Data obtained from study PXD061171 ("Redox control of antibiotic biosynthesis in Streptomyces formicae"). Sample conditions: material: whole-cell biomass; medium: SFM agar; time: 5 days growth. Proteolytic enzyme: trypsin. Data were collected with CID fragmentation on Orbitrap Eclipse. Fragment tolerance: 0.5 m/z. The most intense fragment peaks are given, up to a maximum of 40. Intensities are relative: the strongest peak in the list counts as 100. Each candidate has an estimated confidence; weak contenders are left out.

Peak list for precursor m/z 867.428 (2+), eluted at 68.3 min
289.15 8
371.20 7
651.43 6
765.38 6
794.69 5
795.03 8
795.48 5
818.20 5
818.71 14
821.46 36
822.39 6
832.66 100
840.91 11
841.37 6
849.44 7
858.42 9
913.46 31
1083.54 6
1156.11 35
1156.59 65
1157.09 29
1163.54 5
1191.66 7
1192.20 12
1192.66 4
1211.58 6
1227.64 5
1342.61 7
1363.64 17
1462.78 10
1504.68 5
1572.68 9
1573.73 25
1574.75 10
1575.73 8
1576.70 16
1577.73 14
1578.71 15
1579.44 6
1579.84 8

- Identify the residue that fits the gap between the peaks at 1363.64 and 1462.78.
  The observed gap, 99.14, agrees with the residue mass of valine (V), 99.07.

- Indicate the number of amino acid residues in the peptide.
  It has 12 residues.

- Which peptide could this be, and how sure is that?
  [TMTpro]-SMQFDSYAEVPR
Match confidence: confident, 99%
Other contenders: none in contention

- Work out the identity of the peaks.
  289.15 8 ?
371.20 7 y3
651.43 6 b3
765.38 6 ?
794.69 5 ?
795.03 8 ?
795.48 5 ?
818.20 5 ?
818.71 14 ?
821.46 36 y7
822.39 6 y7 isotope
832.66 100 ?
840.91 11 ?
841.37 6 ?
849.44 7 ?
858.42 9 precursor-18^2+
913.46 31 b5
1083.54 6 y9
1156.11 35 ?
1156.59 65 ?
1157.09 29 ?
1163.54 5 b7
1191.66 7 ?
1192.20 12 ?
1192.66 4 ?
1211.58 6 y10
1227.64 5 ?
1342.61 7 y11
1363.64 17 b9
1462.78 10 b10
1504.68 5 ?
1572.68 9 ?
1573.73 25 ?
1574.75 10 ?
1575.73 8 ?
1576.70 16 ?
1577.73 14 ?
1578.71 15 ?
1579.44 6 ?
1579.84 8 ?

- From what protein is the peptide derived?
  Elongation factor G (fusA, A0ABY3WDV1), residues 684 to 695.

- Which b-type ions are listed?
  b3, b5, b7, b9 and b10.